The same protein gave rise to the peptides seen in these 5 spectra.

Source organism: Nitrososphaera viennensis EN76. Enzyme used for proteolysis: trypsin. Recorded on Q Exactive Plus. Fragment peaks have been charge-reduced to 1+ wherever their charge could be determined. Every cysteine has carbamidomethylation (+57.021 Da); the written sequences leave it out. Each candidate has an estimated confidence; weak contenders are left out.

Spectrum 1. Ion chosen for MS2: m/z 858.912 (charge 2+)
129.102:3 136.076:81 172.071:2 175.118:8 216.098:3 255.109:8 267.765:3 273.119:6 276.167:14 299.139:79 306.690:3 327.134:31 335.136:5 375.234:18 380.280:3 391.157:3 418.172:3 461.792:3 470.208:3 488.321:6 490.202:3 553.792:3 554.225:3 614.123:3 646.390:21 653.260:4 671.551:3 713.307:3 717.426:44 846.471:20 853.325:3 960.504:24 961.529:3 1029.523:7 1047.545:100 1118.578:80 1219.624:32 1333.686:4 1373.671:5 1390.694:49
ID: YYGNTASNEASALVTR
Probability correct: 99%
Runners-up: -
Annotated peaks: {"136.08": "imm(Y)", "172.07": "internal GN", "175.12": "y1", "216.10": "internal NT", "255.11": "internal GNT-H2O", "273.12": "internal GNT", "276.17": "y2", "299.14": "a2", "327.13": "b2", "335.14": "internal YGN", "375.23": "y3", "488.32": "y4", "646.39": "y6", "653.26": "b6-NH3", "717.43": "y7", "846.47": "y8", "960.50": "y9", "1029.52": "y10-H2O", "1047.55": "y10", "1118.58": "y11", "1219.62": "y12", "1333.69": "y13", "1373.67": "y14-NH3", "1390.69": "y14"}

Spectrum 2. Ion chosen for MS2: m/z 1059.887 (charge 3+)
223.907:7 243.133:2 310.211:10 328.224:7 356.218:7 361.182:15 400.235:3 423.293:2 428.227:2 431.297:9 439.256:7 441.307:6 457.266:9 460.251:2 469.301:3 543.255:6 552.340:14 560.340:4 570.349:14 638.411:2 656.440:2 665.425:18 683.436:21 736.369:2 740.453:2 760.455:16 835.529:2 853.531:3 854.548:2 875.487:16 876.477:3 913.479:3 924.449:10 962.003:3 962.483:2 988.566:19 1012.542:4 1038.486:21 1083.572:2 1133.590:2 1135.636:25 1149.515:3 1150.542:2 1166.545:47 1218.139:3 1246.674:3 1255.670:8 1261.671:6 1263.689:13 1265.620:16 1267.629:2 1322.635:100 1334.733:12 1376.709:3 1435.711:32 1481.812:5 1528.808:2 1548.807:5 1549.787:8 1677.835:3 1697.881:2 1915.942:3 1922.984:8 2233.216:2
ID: IGAWDLSGLVKDPAGSEFAQFLDSIEGKVK
Probability correct: 99%
Runners-up: -
Annotated peaks: {"400.24": "a4", "428.23": "b4", "431.30": "y4", "543.26": "b5", "560.34": "y5", "760.46": "y7", "875.49": "y8", "913.48": "b9", "962.00": "y18²⁺", "988.57": "y9", "1012.54": "b10", "1083.57": "y20²⁺", "1135.64": "y10", "1218.14": "y23²⁺", "1246.67": "y11-NH3", "1255.67": "b12", "1261.67": "y24²⁺", "1263.69": "y11", "1334.73": "y12", "1481.81": "y13", "1549.79": "b16-H2O", "1697.88": "y15", "1922.98": "y18"}

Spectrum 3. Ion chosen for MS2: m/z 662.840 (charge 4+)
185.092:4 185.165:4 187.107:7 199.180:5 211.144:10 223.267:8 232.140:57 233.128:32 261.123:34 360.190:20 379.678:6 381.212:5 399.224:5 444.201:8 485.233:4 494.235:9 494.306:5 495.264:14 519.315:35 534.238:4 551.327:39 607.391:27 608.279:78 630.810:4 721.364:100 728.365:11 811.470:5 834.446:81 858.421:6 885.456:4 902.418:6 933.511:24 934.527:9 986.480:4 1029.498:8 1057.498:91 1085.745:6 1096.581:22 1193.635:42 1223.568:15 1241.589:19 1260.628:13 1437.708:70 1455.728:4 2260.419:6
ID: RGGAFCHTVAPSITPYVLLNFDGR
Probability correct: 99%
Runners-up: -
Annotated peaks: {"185.09": "internal PS", "232.14": "y2", "233.13": "internal PY-CO", "261.12": "internal PY", "360.19": "internal PYV", "399.22": "internal PSIT", "444.20": "b8²⁺", "494.24": "y4", "608.28": "y5", "721.36": "y6", "728.37": "b14²⁺", "834.45": "y7", "858.42": "b16²⁺", "933.51": "y8", "1057.50": "b10", "1096.58": "y9", "1193.64": "y10", "1223.57": "b12-H2O", "1241.59": "b12", "1437.71": "b14-H2O", "1455.73": "b14"}

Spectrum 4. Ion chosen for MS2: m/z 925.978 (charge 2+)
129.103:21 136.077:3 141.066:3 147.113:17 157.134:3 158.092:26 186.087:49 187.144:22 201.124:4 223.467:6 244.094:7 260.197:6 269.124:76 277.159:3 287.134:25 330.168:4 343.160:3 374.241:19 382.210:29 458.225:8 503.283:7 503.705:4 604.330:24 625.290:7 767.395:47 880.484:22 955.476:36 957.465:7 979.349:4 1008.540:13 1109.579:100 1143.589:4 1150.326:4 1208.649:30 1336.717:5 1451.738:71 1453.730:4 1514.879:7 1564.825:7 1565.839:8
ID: NATIDQVTQIYTENLK
Probability correct: 99%
Runners-up: -
Annotated peaks: {"129.10": "y1-H2O", "136.08": "imm(Y)", "147.11": "y1", "158.09": "a2", "186.09": "b2", "201.12": "internal VT", "244.09": "internal DQ", "260.20": "y2", "269.12": "b3-H2O", "287.13": "b3", "330.17": "internal TID", "343.16": "internal DQV", "374.24": "y3", "382.21": "b4-H2O", "458.23": "internal TIDQ", "503.28": "y4", "604.33": "y5", "625.29": "b6-H2O", "767.40": "y6", "880.48": "y7", "1008.54": "y8", "1109.58": "y9", "1208.65": "y10", "1336.72": "y11", "1451.74": "y12", "1564.83": "y13", "1565.84": "y13+i"}

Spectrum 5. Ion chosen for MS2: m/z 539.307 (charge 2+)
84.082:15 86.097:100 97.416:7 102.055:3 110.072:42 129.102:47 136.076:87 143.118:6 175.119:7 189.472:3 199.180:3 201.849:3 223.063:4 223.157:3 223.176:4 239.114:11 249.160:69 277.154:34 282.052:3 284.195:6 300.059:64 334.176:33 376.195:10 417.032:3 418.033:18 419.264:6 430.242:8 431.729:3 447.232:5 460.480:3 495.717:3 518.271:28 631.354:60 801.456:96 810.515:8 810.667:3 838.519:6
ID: YLGILAAGGSR
Probability correct: 99%
Runners-up: -
Annotated peaks: {"86.10": "imm(L/I)", "136.08": "imm(Y)", "175.12": "y1", "249.16": "a2", "277.15": "b2", "284.20": "internal LGI", "334.18": "b3", "376.20": "y4", "447.23": "y5", "518.27": "y6", "631.35": "y7", "801.46": "y9"}

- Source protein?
  Oligoendopeptidase, pepF/M3 family (pepF, A0A060HNG9).

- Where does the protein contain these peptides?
  IGAWDLSGLVKDPAGSEFAQFLDSIEGKVK (17-46), YYGNTASNEASALVTR (89-104), RGGAFCHTVAPSITPYVLLNFDGR (371-394), NATIDQVTQIYTENLK (489-504), YLGILAAGGSR (562-572).

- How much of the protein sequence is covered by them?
  In residues: 97 of 611, or 16%.